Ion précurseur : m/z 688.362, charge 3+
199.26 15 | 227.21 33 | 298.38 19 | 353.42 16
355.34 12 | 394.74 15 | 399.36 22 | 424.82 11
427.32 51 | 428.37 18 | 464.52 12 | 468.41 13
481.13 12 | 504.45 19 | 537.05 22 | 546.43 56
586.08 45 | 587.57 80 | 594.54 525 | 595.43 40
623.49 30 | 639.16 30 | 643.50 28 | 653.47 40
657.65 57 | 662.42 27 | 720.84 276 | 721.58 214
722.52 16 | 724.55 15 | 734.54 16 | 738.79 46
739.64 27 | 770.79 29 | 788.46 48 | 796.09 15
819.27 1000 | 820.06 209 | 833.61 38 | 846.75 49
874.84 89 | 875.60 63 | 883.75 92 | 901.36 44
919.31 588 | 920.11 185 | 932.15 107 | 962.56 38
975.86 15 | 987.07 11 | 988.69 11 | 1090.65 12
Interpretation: LLAEPVPGIKAE[Carbamidomethyl]PDESNAR
Est. probability: 30%
Alternatives: LLAEPVPGIK[Carbamidomethyl]AEPDESNAR [30%]
Precursor neutral mass: 2062.064 Da
Peaks accounted for, taking the likeliest candidate: 227.21 is b2, 399.36 is a4, 427.32 is b4, 428.37 is b4 M+1, 546.43 is y15^3, 587.57 is y10^2, 623.49 is b6, 720.84 is y13^2, 770.79 is y14^2, 788.46 is y7, 819.27 is y15^2, 874.84 is y16-H2O^2 or y16-NH3^2, 883.75 is y16^2, 919.31 is y17^2

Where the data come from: Sample species: Homo sapiens. BioID proximity biotinylation was used to map the in-cell neighbours of the invadopodia protein Tks5 in MDA-MB-231 breast cancer cells seeded on gelatin. Biotinylated proteins captured from cells expressing full-length Tks5-BirA*, PX-domain-deleted Tks5-BirA* (short form, not localized to invadopodia) or BirA* alone were compared by label-free quantification, with biological duplicates each injected three times. Conditions of this sample: strain: MDA-MB-231; material: cells; extract: avidin pulldown of biotinylated proteins. Protease for the digest: trypsin. Instrument: LTQ Orbitrap Velos. Expect fragment mass errors of up to 0.5 m/z.